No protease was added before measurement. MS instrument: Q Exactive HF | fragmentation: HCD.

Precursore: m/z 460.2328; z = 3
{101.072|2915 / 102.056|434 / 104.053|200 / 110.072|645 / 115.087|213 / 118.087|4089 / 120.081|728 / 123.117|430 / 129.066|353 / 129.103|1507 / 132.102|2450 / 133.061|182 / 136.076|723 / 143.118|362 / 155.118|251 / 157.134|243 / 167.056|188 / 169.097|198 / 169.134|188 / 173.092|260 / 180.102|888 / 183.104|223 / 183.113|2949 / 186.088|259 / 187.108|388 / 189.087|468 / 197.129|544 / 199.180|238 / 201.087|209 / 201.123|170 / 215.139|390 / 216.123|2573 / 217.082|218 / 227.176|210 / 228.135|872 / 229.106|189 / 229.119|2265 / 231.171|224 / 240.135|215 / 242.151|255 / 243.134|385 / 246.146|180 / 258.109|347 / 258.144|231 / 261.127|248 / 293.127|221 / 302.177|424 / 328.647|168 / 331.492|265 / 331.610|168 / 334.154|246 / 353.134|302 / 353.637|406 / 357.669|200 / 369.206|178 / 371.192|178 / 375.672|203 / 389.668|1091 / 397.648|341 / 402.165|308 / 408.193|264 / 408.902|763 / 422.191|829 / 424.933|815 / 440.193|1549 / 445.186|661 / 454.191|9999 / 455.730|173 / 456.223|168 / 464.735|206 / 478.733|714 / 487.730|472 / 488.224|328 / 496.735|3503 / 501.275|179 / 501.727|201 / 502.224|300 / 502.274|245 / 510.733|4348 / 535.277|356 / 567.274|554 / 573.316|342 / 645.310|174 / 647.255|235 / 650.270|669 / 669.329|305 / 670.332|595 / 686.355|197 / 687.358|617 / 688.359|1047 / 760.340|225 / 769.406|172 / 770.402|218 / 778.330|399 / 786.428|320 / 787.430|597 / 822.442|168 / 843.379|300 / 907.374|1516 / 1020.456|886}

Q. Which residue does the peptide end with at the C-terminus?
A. Valine, V.

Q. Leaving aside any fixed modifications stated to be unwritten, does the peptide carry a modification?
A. Yes. Reportable: oxidation on M2.

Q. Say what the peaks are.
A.
y1	118.087
y2	246.146
y8++	502.274
b2	261.127
b5	650.270
b6	778.330
b6++	389.668
b7	907.374
b7++	454.191
b8	1020.456
b8++	510.733
b9++	567.274
y2-H2O	228.135
y2-NH3	229.119
b2-CH4SO	197.129
b7-CH4SO	843.379
b7-H2O++	445.186
b8-H2O++	501.727
b8-NH3++	502.224
internal QEI	371.192
immonium Q	101.072
immonium E	102.056
immonium M	104.053
immonium H	110.072

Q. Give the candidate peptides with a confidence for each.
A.
1. LM(ox)DHHQEILQV | 99%

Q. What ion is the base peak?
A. At m/z 454.191 the ion is b7++, which denotes the first 7 residues (LMDHHQE), charge 2+.